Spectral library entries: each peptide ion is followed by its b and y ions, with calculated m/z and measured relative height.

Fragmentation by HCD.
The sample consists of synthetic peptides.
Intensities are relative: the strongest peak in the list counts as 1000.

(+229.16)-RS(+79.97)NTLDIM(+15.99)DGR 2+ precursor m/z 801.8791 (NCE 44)
175.119   170 y1
232.140   1000 y2
347.167   60 y3
386.271   140 b1
498.739   20 b6^2+
996.471   20 b6

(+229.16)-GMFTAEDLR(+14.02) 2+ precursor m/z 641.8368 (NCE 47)
189.135   630 y1
287.192   240 b1
302.219   1000 y2
417.246   50 y3
418.232   260 b2
565.301   190 b3
617.325   20 y5
666.348   150 b4
737.385   70 b5
866.428   30 b6
981.455   60 b7

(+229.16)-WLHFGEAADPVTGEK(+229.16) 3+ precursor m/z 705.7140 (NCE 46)
333.700   460 b3^2+
376.276   320 y1
407.234   90 b4^2+
416.250   680 b1
435.745   230 b5^2+
500.266   210 b6^2+
505.318   80 y2
529.334   1000 b2
535.785   70 b7^2+
562.340   280 y3
628.817   20 b9^2+
663.387   410 y4
666.393   460 b3
762.456   70 y5
813.461   40 b4
859.509   90 y6
870.482   30 b5
999.525   40 b6
1070.562   10 b7
1256.626   10 b9